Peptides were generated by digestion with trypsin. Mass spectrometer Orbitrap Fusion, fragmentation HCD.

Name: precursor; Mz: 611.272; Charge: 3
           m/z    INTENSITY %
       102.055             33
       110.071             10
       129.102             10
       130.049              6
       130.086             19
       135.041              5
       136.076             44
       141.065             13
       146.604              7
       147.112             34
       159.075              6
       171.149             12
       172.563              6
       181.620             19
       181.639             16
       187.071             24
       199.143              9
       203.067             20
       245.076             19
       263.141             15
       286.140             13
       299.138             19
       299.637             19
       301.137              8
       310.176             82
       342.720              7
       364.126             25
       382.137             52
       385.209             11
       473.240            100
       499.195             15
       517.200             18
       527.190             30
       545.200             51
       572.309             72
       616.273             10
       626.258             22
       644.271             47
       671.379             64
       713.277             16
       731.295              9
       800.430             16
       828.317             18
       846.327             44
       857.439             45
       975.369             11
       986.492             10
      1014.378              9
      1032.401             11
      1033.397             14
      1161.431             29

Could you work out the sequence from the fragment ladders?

From precursor m/z 611.272 and charge 3+, the neutral mass comes to 1830.794 Da.

y-ion series, C-terminus onward, starting at 19.018 (water plus a proton):
y1 147.112: +128.094 = K
y2 310.176: +163.064 = Y
y3 473.240: +163.064 = Y
y4 572.309: +99.069 = V
y5 671.379: +99.070 = V
y6 800.430: +129.051 = E
y7 857.439: +57.009 = G
y8 986.492: +129.053 = E
The last y ion falls 845.31 short of MH+, which corresponds to a stretch that the mass alone does not identify

b ions read from the N-terminal end; the starting point is a proton (1.007):
b2 245.076: +244.069 = a gap consistent with D + E, or M(+15.99) + P
b3 382.137: +137.061 = H
b4 545.200: +163.063 = Y
b5 644.271: +99.071 = V
b6 731.295: +87.024 = S
b7 846.327: +115.032 = D
b8 975.369: +129.042 = E
b9 1032.401: +57.032 = G
b10 1161.431: +129.030 = E

From these steps alone: <244.069>HYVSDEGEVVYYK.

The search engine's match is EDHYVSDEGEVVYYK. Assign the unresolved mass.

ED accounts for the 244.069 gap (calc. 244.070).
Whole peptide: calculated 1830.795 Da, measured 1830.794.

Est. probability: 99%
Explained peaks:
ion	m/z
y3	473.240
y2	310.176
y4	572.309
y5	671.379
b3	382.137
b4	545.200
b5	644.271
y7	857.439
b7	846.327
Y immonium	136.076
y1	147.112
a1	102.055
b4-H2O	527.190
b10	1161.431
b3-H2O	364.126
EG internal	187.071
b5-H2O	626.258
SD internal	203.067
b2	245.076
y1-NH3	130.086
b7-H2O	828.317
y6	800.430
b6-H2O	713.277
YV internal	263.141
b9 13C	1033.397
GEV internal	286.140
VV-CO internal	171.149
GEVV internal	385.209
b8	975.369
b9	1032.401
y8	986.492
a5	616.273
H immonium	110.071
y1-H2O	129.102
VV internal	199.143
b6	731.295
b9-H2O	1014.378
EG-CO internal	159.075